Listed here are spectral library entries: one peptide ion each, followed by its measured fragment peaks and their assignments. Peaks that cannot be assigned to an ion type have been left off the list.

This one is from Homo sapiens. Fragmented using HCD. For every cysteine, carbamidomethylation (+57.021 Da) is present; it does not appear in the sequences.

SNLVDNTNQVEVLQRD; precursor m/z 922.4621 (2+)
(101.071 8) <imm(Q)>
(202.082 59) <b(2)>
(242.150 7) <int LQ>
(287.171 8) <a(3)>
(290.146 9) <y(2)>
(315.166 100) <b(3)>
(328.186 4) <int LVD>
(386.240 7) <a(4)>
(414.235 20) <b(4)>
(418.206 26) <y(3)>
(529.262 8) <b(5)>
(531.289 51) <y(4)>
(630.356 35) <y(5)>
(643.306 5) <b(6)>
(756.860 5) <y(13)-NH3^2>
(759.403 31) <y(6)>
(858.466 8) <y(7)>
(969.425 8) <b(9)-NH3>
(986.522 5) <y(8)>
(1100.561 22) <y(9)>
(1201.608 18) <y(10)>
(1315.651 16) <y(11)>
(1413.661 8) <y(12)-NH3>
(1430.687 58) <y(12)>
(1529.748 7) <y(13)>
Reliability: near certain